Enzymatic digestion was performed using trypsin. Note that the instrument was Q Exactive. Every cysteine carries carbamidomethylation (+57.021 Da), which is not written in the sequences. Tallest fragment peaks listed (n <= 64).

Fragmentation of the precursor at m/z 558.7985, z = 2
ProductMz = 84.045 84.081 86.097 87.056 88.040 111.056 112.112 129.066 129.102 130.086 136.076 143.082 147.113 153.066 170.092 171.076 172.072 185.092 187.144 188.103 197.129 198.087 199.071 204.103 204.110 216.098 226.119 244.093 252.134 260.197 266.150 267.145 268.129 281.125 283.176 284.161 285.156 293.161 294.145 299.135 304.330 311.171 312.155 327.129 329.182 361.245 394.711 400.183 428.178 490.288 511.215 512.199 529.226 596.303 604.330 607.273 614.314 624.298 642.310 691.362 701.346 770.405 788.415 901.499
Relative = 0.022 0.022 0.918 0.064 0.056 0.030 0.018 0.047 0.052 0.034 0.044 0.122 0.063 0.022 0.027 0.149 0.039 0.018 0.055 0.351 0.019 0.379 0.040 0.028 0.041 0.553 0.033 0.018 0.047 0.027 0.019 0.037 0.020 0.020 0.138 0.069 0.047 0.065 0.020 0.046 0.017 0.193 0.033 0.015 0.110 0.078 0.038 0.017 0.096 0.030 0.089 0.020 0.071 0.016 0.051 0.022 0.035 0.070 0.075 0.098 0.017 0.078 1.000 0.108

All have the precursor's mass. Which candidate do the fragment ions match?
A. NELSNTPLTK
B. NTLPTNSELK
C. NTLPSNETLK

Final answer: C, NTLPSNETLK. Count the b and y ions that match: 3 for A, 8 for B and 11 for C.

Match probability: 0.99
Explained peaks: 147.113 y1 | 260.197 y2 | 361.245 y3 | 490.288 y4 | 604.330 y5 | 691.362 y6 | 788.415 y7 | 394.711 y7^2 | 901.499 y8 | 216.098 b2 | 329.182 b3 | 129.102 y1-H2O | 130.086 y1-NH3 | 770.405 y7-H2O | 198.087 b2-H2O | 199.071 b2-NH3 | 311.171 b3-H2O | 312.155 b3-NH3 | 87.056 a1 | 188.103 a2 | 185.092 internal-PS | 244.093 internal-NE | 281.125 internal-PSN-H2O | 299.135 internal-PSN | 428.178 internal-PSNE | 529.226 internal-PSNET | 642.310 internal-PSNETL | 84.045 Imm-E-H2O | 84.081 Imm-K-NH3 | 86.097 Imm-L/I